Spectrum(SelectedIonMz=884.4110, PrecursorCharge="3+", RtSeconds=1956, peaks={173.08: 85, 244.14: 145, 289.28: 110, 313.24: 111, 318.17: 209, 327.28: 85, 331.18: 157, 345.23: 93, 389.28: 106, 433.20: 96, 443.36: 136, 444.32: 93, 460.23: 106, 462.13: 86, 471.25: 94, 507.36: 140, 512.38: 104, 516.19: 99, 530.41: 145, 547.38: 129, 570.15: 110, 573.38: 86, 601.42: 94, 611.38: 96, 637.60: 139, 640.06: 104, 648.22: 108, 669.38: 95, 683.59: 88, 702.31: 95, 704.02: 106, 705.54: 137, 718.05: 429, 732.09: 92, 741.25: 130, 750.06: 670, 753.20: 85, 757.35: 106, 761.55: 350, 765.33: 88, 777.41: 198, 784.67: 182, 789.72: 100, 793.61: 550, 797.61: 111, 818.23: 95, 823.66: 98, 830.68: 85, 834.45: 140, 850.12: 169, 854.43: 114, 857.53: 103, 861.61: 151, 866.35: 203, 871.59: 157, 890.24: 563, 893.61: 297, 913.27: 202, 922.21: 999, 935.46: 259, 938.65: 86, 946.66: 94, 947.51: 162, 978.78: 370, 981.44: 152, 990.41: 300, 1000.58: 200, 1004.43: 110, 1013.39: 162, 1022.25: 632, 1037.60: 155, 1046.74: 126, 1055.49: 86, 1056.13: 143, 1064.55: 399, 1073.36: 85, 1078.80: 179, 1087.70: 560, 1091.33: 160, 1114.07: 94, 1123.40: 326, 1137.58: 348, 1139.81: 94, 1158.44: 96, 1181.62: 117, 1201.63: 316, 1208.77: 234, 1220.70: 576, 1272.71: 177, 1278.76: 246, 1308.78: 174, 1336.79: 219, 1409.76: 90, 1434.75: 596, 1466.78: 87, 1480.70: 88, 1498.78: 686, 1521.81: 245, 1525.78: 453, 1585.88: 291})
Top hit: FSTAAMSLGSLSPEAHENNSIAM[+15.9949]NR
Chance of being right: 0.99
Mods: oxidation on M23
Calculated mass: 2650.2115 Da
Intensity explained: 36%
Bond coverage: 13 of 24
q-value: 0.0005
Fragment ions:
289.28 y2
389.28 b4-H2O
507.36 y4
601.42 y10(2+)
750.06 y13(2+)
793.61 y14(2+)
850.12 y15(2+) or b17-H2O(2+)
893.61 y16(2+)
922.21 y17(2+)
935.46 y8 or b10-H2O
978.78 y18(2+)
1022.25 y19(2+)
1064.55 y9
1073.36 b21(2+)
1087.70 y20(2+)
1123.40 y21(2+)
1201.63 y10
1272.71 y11
1498.78 y13
1585.88 y14

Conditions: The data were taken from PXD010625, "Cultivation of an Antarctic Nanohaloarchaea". Sample conditions: run type: fraction series; organism: Candidatus Nanohaloarchaeum antarcticus with Halorubrum lacusprofundi (enrichment co-culture); material: cells (whole cell protein extract); extract: SDS-PAGE gel slice, in-gel trypsin digest; fraction: gel slice 175-315 kDa. The enzyme used for digestion was trypsin. Instrument: Orbitrap Fusion Lumos. Fragment tolerance: 0.5 m/z.